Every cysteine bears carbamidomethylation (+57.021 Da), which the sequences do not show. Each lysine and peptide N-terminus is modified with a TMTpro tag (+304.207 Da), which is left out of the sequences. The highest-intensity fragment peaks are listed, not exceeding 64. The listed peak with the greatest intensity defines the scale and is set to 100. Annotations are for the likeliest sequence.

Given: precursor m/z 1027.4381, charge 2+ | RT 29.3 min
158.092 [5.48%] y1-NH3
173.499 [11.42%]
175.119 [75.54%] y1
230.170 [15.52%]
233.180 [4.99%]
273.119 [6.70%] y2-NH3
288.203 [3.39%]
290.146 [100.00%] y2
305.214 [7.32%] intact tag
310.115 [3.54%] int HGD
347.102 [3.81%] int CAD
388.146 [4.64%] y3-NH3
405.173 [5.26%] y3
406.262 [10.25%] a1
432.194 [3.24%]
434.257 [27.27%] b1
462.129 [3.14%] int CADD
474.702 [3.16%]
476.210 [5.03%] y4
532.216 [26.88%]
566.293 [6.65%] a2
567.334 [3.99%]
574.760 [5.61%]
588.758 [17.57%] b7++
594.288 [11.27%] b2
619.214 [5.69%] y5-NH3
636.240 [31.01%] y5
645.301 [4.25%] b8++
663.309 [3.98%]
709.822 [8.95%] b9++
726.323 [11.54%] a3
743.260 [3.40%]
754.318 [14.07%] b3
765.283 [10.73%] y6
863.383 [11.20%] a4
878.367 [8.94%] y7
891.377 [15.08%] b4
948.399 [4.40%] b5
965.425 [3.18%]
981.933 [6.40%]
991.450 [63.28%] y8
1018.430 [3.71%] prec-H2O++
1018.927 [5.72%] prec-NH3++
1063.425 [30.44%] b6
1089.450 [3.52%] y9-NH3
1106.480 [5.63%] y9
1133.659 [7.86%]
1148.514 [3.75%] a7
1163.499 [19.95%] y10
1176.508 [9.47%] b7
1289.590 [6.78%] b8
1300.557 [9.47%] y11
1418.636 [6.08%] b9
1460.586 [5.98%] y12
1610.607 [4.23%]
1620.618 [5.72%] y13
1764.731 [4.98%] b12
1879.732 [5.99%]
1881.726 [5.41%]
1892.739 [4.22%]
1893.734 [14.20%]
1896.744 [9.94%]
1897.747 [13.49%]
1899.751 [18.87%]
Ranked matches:
* ECCHGDLLECADDR (prob. 99%)
Modified residues: only the fixed ones
Elemental formula: C74[13C]7H129N23[15N]2O31S3
Monoisotopic mass: 2052.8624 Da
Intensity explained: 77%
Measured neutral mass: 2052.862 Da

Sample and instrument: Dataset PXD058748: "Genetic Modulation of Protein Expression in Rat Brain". Taxonomy: Rattus norvegicus. The proteins underwent trypsin digestion. Which instrument and fragmentation? Orbitrap Fusion and HCD.